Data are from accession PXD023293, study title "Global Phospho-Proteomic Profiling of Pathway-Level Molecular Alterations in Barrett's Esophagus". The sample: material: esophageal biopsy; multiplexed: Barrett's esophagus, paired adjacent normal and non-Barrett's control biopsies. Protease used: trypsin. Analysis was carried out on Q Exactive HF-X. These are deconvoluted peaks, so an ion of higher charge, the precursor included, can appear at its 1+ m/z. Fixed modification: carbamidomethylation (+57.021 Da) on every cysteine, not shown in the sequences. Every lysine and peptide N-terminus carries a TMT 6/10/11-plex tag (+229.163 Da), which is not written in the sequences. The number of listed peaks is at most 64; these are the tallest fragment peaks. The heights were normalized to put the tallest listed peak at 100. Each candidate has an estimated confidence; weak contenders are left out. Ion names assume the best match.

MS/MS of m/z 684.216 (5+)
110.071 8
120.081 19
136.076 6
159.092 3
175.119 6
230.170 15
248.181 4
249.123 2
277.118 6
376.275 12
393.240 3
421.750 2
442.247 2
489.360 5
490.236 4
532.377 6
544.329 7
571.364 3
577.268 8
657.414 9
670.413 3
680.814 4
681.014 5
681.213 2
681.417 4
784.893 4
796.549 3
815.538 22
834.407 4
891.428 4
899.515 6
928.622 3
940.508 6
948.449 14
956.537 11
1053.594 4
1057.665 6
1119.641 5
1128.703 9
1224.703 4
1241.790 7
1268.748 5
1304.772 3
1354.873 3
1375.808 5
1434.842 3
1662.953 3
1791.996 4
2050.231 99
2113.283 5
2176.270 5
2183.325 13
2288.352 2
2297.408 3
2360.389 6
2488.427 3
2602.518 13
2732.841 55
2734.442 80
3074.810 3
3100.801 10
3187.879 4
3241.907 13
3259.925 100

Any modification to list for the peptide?
None.

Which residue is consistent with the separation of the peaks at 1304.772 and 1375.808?
Taking the difference yields 71.036, in agreement with alanine (A), residue mass 71.037.

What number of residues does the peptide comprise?
Residue count: 23.

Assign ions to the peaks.
mz,ion
175.119,y1
532.377,y2
1304.772,y10
1375.808,y11
2176.270,y16
2360.389,y18
2602.518,y20
3074.810,y22
815.538,b3
928.622,b4
1057.665,b5
1128.703,b6
1241.790,b7
1354.873,b8
681.417,b12 3+
2113.283,b13
2297.408,b15
1434.842,b21-NH3 2+
680.814,prec-NH3 5+
230.170,tag ion
681.014,prec-NH3 5+ isotope
681.213,prec-NH3 5+ 2nd isotope

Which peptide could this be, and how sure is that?
#1 LKDLEALLNSKEAALSTALSEKR [99%]

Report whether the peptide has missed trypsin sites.
Yes, 3: after K2, K11 and K22.

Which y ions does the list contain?
y1, y2, y10, y11, y16, y18, y20 and y22.